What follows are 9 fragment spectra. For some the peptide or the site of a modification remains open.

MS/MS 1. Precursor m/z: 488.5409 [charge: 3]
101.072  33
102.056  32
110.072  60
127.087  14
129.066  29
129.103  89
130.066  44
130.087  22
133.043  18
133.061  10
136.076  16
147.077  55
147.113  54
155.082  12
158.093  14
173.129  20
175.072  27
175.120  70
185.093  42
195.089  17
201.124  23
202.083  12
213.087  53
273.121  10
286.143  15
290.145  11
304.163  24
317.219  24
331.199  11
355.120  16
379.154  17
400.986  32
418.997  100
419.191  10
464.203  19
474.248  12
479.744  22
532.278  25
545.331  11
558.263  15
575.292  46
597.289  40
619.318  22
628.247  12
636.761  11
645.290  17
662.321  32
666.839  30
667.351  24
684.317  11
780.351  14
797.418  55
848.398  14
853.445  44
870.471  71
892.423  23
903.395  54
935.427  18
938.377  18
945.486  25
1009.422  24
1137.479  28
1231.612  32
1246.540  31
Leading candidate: SSC(cam)GHSWSGGK(carb)DR [90%]
Chemical formula: C57H86N22O22S
Protein match: Filaggrin-2 (FLG2, Q5D862)
Residues: 184-196
Protein's organism: Homo sapiens
Order not shown by the fragments: C3-H5, G9-K11
Identified fragments:
101.072  33 none
102.056  32 none
110.072  60 H immonium
127.087  14 none
129.066  29 none
129.103  89 none
130.066  44 none
130.087  22 none
133.043  18 C(cam) immonium
133.061  10 none
136.076  16 none
147.077  55 a2+
147.113  54 none
155.082  12 none
158.093  14 y1-NH3+
173.129  20 none
175.072  27 b2+
175.120  70 y1+
185.093  42 none
195.089  17 none
201.124  23 none
202.083  12 internal SGG
213.087  53 none
273.121  10 y2-NH3+
286.143  15 none
290.145  11 y2+
304.163  24 none
317.219  24 none
331.199  11 none
355.120  16 internal C(cam)GH
379.154  17 none
400.986  32 none
418.997  100 none
419.191  10 none
464.203  19 none
474.248  12 none
479.744  22 none
532.278  25 none
545.331  11 none
558.263  15 y5-NH3+
575.292  46 y5+
597.289  40 none
619.318  22 none
628.247  12 none
636.761  11 y11-NH3++
645.290  17 y6-NH3+
662.321  32 y6+
666.839  30 none
667.351  24 none
684.317  11 none
780.351  14 none
797.418  55 none
848.398  14 y7+
853.445  44 none
870.471  71 none
892.423  23 none
903.395  54 none
935.427  18 y8+
938.377  18 none
945.486  25 none
1009.422  24 none
1137.479  28 none
1231.612  32 none
1246.540  31 none

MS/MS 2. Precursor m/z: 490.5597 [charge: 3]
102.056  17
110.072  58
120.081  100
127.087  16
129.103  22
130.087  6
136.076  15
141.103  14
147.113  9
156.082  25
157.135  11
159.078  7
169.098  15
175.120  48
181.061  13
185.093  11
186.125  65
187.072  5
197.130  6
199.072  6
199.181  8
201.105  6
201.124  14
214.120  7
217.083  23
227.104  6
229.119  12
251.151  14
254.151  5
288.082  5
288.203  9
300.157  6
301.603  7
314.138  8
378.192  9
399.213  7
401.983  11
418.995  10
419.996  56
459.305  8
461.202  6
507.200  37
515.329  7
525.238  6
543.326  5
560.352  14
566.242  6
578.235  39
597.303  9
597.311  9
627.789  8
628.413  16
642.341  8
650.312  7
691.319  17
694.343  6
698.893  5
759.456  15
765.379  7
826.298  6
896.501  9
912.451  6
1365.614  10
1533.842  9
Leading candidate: NVGEIIELAGC(cam)DR and an aluminium ion in place of three protons (+23.958 Da), position not fixed by the fragments [90%]
Identified fragments:
102.056  17 E immonium
110.072  58 none
120.081  100 none
127.087  16 none
129.103  22 none
130.087  6 none
136.076  15 none
141.103  14 none
147.113  9 none
156.082  25 none
157.135  11 none
159.078  7 none
169.098  15 none
175.120  48 y1+
181.061  13 none
185.093  11 none
186.125  65 a2+
187.072  5 none
197.130  6 none
199.072  6 none
199.181  8 none
201.105  6 none
201.124  14 none
214.120  7 b2+
217.083  23 y3-NH3++
227.104  6 none
229.119  12 none
251.151  14 none
254.151  5 none
288.082  5 none
288.203  9 none
300.157  6 none
301.603  7 none
314.138  8 none
378.192  9 none
399.213  7 none
401.983  11 none
418.995  10 none
419.996  56 none
459.305  8 none
461.202  6 none
507.200  37 y4+
515.329  7 none
525.238  6 none
543.326  5 none
560.352  14 none
566.242  6 none
578.235  39 y5+
597.303  9 none
597.311  9 none
627.789  8 none
628.413  16 none
642.341  8 none
650.312  7 b6+
691.319  17 y6+
694.343  6 none
698.893  5 none
759.456  15 none
765.379  7 none
826.298  6 none
896.501  9 none
912.451  6 none
1365.614  10 none
1533.842  9 none

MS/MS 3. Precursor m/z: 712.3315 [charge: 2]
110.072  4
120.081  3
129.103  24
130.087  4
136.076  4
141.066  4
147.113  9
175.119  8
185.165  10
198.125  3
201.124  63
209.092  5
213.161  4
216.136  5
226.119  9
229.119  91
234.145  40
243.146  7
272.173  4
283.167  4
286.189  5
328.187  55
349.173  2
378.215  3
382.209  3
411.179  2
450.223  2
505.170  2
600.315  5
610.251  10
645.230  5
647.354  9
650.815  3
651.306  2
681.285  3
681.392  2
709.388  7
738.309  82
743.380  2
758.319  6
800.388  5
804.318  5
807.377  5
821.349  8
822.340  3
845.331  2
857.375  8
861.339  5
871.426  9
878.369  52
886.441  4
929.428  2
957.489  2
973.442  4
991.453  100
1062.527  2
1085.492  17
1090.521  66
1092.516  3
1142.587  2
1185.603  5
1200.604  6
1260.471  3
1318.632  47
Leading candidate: unknown

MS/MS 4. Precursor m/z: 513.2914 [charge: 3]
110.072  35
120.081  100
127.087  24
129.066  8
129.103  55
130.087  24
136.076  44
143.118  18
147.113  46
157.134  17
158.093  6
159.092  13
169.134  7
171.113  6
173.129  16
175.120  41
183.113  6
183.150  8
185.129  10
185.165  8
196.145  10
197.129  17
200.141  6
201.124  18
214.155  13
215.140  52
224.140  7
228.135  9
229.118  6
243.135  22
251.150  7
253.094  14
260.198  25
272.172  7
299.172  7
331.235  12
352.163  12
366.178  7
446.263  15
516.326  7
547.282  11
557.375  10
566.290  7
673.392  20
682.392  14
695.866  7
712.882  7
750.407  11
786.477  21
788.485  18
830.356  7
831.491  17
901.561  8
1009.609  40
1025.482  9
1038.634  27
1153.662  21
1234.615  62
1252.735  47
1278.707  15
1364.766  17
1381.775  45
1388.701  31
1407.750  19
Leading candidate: unknown

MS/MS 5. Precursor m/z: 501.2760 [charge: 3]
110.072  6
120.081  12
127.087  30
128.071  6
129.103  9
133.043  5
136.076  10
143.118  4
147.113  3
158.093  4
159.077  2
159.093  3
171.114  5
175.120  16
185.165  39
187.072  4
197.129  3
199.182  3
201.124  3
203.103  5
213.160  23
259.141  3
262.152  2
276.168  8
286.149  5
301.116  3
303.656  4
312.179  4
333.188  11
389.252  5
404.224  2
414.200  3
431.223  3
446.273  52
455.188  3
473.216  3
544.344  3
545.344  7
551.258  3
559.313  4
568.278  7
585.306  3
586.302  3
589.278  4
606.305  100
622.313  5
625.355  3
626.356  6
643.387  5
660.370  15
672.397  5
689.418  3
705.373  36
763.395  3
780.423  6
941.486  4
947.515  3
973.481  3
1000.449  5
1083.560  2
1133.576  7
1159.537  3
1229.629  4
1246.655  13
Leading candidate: VLLGENK(carb)VC(cam)GLTR [90%]
Chemical formula: C63H112N20O20S
Order not shown by the fragments: V1-L2, L3-N6
Identified fragments:
110.072  6 none
120.081  12 none
127.087  30 none
128.071  6 none
129.103  9 none
133.043  5 C(cam) immonium
136.076  10 none
143.118  4 internal LG-CO
147.113  3 none
158.093  4 y1-NH3+
159.077  2 internal GE-CO
159.093  3 none
171.114  5 internal LG
175.120  16 y1+
185.165  39 a2+
187.072  4 internal GE
197.129  3 none
199.182  3 none
201.124  3 none
203.103  5 none
213.160  23 b2+
259.141  3 y2-NH3+
262.152  2 none
276.168  8 y2+
286.149  5 internal NK(carb)
301.116  3 internal GEN
303.656  4 y5++
312.179  4 none
333.188  11 none
389.252  5 y3+
404.224  2 none
414.200  3 internal LGEN
431.223  3 none
446.273  52 y4+
455.188  3 none
473.216  3 none
544.344  3 none
545.344  7 none
551.258  3 none
559.313  4 none
568.278  7 none
585.306  3 none
586.302  3 none
589.278  4 y5-NH3+
606.305  100 y5+
622.313  5 none
625.355  3 none
626.356  6 b6+
643.387  5 none
660.370  15 none
672.397  5 none
689.418  3 none
705.373  36 y6+
763.395  3 none
780.423  6 b7-NH3+
941.486  4 none
947.515  3 none
973.481  3 none
1000.449  5 none
1083.560  2 none
1133.576  7 none
1159.537  3 none
1229.629  4 none
1246.655  13 none

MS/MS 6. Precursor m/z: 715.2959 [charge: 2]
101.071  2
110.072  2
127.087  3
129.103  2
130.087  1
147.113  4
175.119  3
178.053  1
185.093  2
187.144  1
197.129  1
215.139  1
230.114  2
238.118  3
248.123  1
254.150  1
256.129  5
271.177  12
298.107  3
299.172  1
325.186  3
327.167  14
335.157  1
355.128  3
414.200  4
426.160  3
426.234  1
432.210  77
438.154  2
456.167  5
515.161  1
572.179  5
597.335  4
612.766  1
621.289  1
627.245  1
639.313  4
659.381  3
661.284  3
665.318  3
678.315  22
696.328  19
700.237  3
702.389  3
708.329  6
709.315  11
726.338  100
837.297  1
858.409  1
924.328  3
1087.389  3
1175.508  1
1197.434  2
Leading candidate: LTQYSHGAGC(cam)GC(triox)K [40%]; else none of these [60%]
Identified fragments:
101.071  2 Q immonium
110.072  2 H immonium
127.087  3 none
129.103  2 y1-H2O+
130.087  1 y1-NH3+
147.113  4 y1+
175.119  3 none
178.053  1 none
185.093  2 none
187.144  1 a2+
197.129  1 b2-H2O+
215.139  1 b2+
230.114  2 none
238.118  3 none
248.123  1 none
254.150  1 none
256.129  5 none
271.177  12 none
298.107  3 y2+
299.172  1 none
325.186  3 b3-H2O+
327.167  14 none
335.157  1 none
355.128  3 y3+
414.200  4 none
426.160  3 none
426.234  1 none
432.210  77 none
438.154  2 none
456.167  5 none
515.161  1 y4+
572.179  5 y5+
597.335  4 none
612.766  1 none
621.289  1 none
627.245  1 none
639.313  4 none
659.381  3 none
661.284  3 none
665.318  3 none
678.315  22 none
696.328  19 none
700.237  3 y7+
702.389  3 none
708.329  6 none
709.315  11 none
726.338  100 none
837.297  1 y8+
858.409  1 b8+
924.328  3 y9+
1087.389  3 y10+
1175.508  1 none
1197.434  2 y11-H2O+

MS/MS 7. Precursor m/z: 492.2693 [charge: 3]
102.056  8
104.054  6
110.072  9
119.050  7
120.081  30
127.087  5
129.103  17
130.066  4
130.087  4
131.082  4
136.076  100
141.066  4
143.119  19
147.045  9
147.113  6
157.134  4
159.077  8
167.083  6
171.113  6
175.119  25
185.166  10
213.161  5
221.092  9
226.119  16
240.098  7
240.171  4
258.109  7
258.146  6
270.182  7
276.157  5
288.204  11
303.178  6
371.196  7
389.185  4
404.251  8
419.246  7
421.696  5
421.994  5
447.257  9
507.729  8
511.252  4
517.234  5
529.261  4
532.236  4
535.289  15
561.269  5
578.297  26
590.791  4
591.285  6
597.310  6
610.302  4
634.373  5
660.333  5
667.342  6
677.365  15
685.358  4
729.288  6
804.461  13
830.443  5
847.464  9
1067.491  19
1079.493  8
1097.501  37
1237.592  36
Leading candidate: GTEQLVGLVMK(carb)EK [90%]
Chemical formula: C63H111N17O21S
Order not shown by the fragments: G1-T2, E3-L5
Identified fragments:
102.056  8 E immonium
104.054  6 M immonium
110.072  9 none
119.050  7 none
120.081  30 none
127.087  5 none
129.103  17 y1-H2O+
130.066  4 y2-NH3++
130.087  4 y1-NH3+
131.082  4 a2+
136.076  100 none
141.066  4 b2-H2O+
143.119  19 none
147.045  9 none
147.113  6 y1+
157.134  4 none
159.077  8 b2+
167.083  6 none
171.113  6 none
175.119  25 none
185.166  10 none
213.161  5 none
221.092  9 none
226.119  16 none
240.098  7 none
240.171  4 none
258.109  7 none
258.146  6 y2-H2O+
270.182  7 internal LVG
276.157  5 y2+
288.204  11 none
303.178  6 none
371.196  7 internal EQL
389.185  4 none
404.251  8 none
419.246  7 none
421.696  5 none
421.994  5 none
447.257  9 y3+
507.729  8 none
511.252  4 b5-H2O+
517.234  5 none
529.261  4 b5+
532.236  4 none
535.289  15 none
561.269  5 y4-NH3+
578.297  26 y4+
590.791  4 none
591.285  6 none
597.310  6 none
610.302  4 none
634.373  5 none
660.333  5 y5-NH3+
667.342  6 b7-H2O+
677.365  15 y5+
685.358  4 b7+
729.288  6 none
804.461  13 none
830.443  5 y7-NH3+
847.464  9 y7+
1067.491  19 none
1079.493  8 none
1097.501  37 none
1237.592  36 none

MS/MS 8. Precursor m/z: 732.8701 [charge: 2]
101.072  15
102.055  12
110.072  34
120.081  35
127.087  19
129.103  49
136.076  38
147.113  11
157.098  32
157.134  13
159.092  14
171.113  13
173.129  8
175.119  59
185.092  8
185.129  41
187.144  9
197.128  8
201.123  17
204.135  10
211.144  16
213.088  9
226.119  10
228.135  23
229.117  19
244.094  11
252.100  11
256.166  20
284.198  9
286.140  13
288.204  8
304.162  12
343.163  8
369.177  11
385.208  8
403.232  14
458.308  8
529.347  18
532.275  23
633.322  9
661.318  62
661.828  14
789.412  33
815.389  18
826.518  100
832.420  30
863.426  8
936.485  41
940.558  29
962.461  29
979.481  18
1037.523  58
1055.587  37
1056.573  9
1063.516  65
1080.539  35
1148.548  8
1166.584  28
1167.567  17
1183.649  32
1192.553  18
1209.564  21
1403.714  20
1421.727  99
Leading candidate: VGVETFK(carb)EEVER [90%]
Chemical formula: C63H101N17O23
Protein match: Sulfite reductase [NADPH] hemoprotein beta-component (cysI, A0A144NGU0)
Residues: 314-325
Protein's organism: Enterobacter cloacae
Order not shown by the fragments: V1-G2
Identified fragments:
101.072  15 none
102.055  12 E immonium
110.072  34 none
120.081  35 F immonium
127.087  19 none
129.103  49 a2+
136.076  38 none
147.113  11 none
157.098  32 b2+
157.134  13 none
159.092  14 none
171.113  13 none
173.129  8 none
175.119  59 y1+
185.092  8 none
185.129  41 none
187.144  9 none
197.128  8 none
201.123  17 none
204.135  10 none
211.144  16 none
213.088  9 none
226.119  10 none
228.135  23 none
229.117  19 none
244.094  11 none
252.100  11 none
256.166  20 b3+
284.198  9 none
286.140  13 internal GVE
288.204  8 none
304.162  12 y2+
343.163  8 none
369.177  11 none
385.208  8 b4+
403.232  14 y3+
458.308  8 none
529.347  18 none
532.275  23 y4+
633.322  9 b6+
661.318  62 y5+
661.828  14 none
789.412  33 none
815.389  18 y6-NH3+
826.518  100 none
832.420  30 y6+
863.426  8 none
936.485  41 none
940.558  29 none
962.461  29 y7-NH3+
979.481  18 y7+
1037.523  58 none
1055.587  37 none
1056.573  9 none
1063.516  65 y8-NH3+
1080.539  35 y8+
1148.548  8 none
1166.584  28 none
1167.567  17 none
1183.649  32 none
1192.553  18 y9-NH3+
1209.564  21 y9+
1403.714  20 none
1421.727  99 none

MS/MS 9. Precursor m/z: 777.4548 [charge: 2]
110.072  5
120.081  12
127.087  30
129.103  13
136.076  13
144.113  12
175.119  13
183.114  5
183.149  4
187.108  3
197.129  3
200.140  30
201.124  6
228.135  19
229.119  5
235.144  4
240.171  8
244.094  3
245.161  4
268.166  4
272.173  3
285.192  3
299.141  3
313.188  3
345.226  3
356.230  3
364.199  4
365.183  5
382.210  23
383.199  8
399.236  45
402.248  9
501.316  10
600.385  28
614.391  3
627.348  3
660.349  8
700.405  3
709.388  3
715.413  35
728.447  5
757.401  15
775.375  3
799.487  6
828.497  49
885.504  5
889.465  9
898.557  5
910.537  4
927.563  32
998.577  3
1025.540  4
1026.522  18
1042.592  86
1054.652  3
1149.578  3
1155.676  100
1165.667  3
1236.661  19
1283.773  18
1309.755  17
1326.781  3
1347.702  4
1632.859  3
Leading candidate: NLK(carb)LDVLDVVNLR [90%]
Chemical formula: C68H120N20O21
Protein match: Aldo/keto reductase family oxidoreductase (HWQ14_17525, A0A7H8UHH3)
Residues: 118-130
Protein's organism: Enterobacter cloacae
Order not shown by the fragments: N1-L2, N11-L12
Identified fragments:
110.072  5 none
120.081  12 none
127.087  30 none
129.103  13 none
136.076  13 none
144.113  12 none
175.119  13 y1+
183.114  5 none
183.149  4 none
187.108  3 none
197.129  3 none
200.140  30 a2+
201.124  6 internal LD-CO
228.135  19 b2+
229.119  5 internal LD
235.144  4 none
240.171  8 none
244.094  3 none
245.161  4 none
268.166  4 none
272.173  3 none
285.192  3 internal LK(carb)
299.141  3 none
313.188  3 internal VVN
345.226  3 none
356.230  3 none
364.199  4 none
365.183  5 none
382.210  23 b3-NH3+
383.199  8 none
399.236  45 b3+
402.248  9 y3+
501.316  10 y4+
600.385  28 y5+
614.391  3 none
627.348  3 b5+
660.349  8 none
700.405  3 none
709.388  3 b6-NH3+
715.413  35 y6+
728.447  5 none
757.401  15 none
775.375  3 none
799.487  6 none
828.497  49 y7+
885.504  5 none
889.465  9 none
898.557  5 none
910.537  4 y8-NH3+
927.563  32 y8+
998.577  3 none
1025.540  4 none
1026.522  18 none
1042.592  86 y9+
1054.652  3 none
1149.578  3 none
1155.676  100 y10+
1165.667  3 none
1236.661  19 none
1283.773  18 none
1309.755  17 y11-NH3+
1326.781  3 y11+
1347.702  4 none
1632.859  3 none

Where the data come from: Species of origin: Enterobacter cloacae. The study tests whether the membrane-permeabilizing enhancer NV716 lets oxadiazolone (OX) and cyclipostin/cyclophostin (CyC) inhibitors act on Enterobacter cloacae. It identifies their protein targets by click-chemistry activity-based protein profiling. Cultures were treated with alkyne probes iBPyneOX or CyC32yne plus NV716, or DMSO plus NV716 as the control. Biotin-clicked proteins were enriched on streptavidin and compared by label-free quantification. Cells treated overnight with probe plus NV716 were bead-lysed, clicked to desthiobiotin-PEG3-azide and enriched on streptavidin. Proteins ran briefly into a NuPAGE gel and were trypsin digested. LC-MS/MS ran on a Q Exactive Plus with HCD, label-free quantification. Protease used: trypsin. Tandem mass spectra were obtained on Q Exactive Plus. Note that fragments of known charge are reported as if singly charged.